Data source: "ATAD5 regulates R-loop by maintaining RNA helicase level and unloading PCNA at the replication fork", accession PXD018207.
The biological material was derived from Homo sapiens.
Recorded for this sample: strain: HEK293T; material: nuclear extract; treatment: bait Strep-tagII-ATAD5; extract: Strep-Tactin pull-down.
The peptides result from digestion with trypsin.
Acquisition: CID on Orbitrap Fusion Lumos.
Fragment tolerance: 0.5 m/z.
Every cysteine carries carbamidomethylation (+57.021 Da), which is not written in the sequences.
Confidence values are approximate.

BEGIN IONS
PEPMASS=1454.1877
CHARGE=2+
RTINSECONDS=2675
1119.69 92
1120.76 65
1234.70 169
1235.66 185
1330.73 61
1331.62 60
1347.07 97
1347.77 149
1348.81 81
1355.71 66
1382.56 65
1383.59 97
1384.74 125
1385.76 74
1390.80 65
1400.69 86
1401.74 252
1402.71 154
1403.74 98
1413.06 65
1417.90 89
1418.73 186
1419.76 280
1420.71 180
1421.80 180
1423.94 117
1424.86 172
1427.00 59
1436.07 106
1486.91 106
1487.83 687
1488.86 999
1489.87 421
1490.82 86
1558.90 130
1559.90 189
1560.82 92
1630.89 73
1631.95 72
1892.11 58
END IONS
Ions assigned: y9 1119.69; y10 +D 1234.70; y13 +PGT 1489.87; b14 1347.77; b15 +A 1418.73; b14-NH3 1330.73; b15-H2O 1400.69; b15-NH3 1401.74; y9 isotope 1120.76; b14-NH3 isotope 1331.62; b14 isotope 1348.81; b15-NH3 isotope 1402.71; y13 isotope 1490.82
Assignment: QGSSGGEVTVEMNAAPGTDLTKLLNDM[+15.9949]R
Probability: 0.60